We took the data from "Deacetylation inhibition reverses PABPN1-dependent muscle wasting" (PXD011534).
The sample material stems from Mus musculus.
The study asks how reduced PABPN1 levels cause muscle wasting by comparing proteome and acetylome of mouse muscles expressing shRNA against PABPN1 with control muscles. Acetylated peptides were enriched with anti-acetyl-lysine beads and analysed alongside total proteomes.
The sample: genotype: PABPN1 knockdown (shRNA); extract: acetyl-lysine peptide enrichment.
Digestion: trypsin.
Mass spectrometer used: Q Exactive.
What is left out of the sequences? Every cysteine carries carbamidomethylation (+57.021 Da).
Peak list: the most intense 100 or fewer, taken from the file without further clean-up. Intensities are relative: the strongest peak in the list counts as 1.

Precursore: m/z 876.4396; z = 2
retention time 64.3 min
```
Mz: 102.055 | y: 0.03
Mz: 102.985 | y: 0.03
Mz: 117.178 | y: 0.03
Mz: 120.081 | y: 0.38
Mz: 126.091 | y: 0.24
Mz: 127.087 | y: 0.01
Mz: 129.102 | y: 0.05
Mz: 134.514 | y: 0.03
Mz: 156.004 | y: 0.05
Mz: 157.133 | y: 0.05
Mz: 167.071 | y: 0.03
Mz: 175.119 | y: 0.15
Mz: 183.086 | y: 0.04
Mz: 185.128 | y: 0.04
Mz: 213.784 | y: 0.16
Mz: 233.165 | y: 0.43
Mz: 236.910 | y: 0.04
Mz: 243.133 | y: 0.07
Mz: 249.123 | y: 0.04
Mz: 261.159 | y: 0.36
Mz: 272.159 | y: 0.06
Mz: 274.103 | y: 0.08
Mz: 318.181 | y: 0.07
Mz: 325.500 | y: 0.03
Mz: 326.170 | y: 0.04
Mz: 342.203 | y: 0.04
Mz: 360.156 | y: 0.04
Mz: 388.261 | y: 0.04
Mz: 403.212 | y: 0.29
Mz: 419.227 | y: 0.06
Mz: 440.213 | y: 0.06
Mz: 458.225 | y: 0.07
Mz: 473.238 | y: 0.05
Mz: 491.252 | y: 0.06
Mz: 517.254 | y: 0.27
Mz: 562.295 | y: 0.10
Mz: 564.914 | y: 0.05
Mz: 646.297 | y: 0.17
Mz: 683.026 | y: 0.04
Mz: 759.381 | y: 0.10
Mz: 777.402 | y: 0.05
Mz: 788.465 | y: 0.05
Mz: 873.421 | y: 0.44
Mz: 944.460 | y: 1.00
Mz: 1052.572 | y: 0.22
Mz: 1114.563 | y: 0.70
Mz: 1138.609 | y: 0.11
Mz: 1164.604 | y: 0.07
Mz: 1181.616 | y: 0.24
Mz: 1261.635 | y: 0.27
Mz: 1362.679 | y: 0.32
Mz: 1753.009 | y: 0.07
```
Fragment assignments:
- 175.119: y1 +R
- 403.212: y3 +PM
- 517.254: y4 +N
- 646.297: y5 +E
- 759.381: y6 +L
- 873.421: y7 +N
- 944.460: y8 +A
- 1114.563: y9 +K[+42.0106]
- 1261.635: y10 +F
- 1362.679: y11 +T
- 261.159: b2 +FL
- 491.252: b4 +ET
- 473.238: b4-H2O
- 233.165: a2
- 243.133: internal LE
- 249.123: internal TF
- 318.181: internal FK[+42.0106]
- 419.227: internal TFK[+42.0106]
- 102.055: E immonium
- 120.081: F immonium
- 126.091: K(ac)-NH3 immonium
Candidate sequences:
- FLETFK[+42.0106]ANLENPMR, 99%
Mods: acetylation on K6
Precursor error: -3.8 ppm
Bonds covered: 11 of 13
Protein: Pyruvate dehydrogenase protein X component, mitochondrial (Pdhx, Q8BKZ9)
Residues: 486-499
Precursor neutral mass: 1750.865 Da
Order not fixed by the main ion series: F1-L2, P12-M13